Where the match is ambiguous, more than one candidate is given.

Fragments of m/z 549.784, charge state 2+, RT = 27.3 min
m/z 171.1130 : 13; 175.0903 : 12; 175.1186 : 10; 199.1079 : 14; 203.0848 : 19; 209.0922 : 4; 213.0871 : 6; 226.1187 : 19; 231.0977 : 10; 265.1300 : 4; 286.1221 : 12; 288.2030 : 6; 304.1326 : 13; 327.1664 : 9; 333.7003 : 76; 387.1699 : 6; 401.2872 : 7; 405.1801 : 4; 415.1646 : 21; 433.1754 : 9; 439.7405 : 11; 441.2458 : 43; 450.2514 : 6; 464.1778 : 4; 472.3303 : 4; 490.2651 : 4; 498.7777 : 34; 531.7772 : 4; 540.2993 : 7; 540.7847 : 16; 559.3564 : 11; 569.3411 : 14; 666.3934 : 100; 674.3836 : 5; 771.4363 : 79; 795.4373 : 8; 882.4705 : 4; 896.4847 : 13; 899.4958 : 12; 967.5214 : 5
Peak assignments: 175.1186 (y1) | 288.2030 (y2) | 569.3411 (y5) | 666.3934 (y6) | 333.7003 (y6++) | 795.4373 (y7) | 896.4847 (y8) | 967.5214 (y9) | 203.0848 (b2) | 304.1326 (b3) | 433.1754 (b4) | 439.7405 (y8-H2O++) | 286.1221 (b3-H2O) | 415.1646 (b4-H2O) | 175.0903 (a2) | 405.1801 (a4) | 540.7847 (precursor-H2O++) | 213.0871 (TE-H2O internal) | 231.0977 (TE internal)
Sequence: MATEPPSPLR
Conf.: 99%
Modified residues: none
Monoisotopic mass: 1097.5539 Da
Bond coverage: 7 of 9
Measured neutral mass: 1097.553 Da
Residues the ladder does not order: P6-P8
Another precursor seems to contribute: TPQPDSALIR/2 at m/z 549.30, with 199.1079 (b2) | 327.1664 (b3) | 401.2872 (y3) | 559.3564 (y5) | 674.3836 (y6) | 771.4363 (y7) | 899.4958 (y8)

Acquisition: Conditions of this sample: run type: standard. Peptide fragmentation: HCD. Origin: chemical peptide synthesis.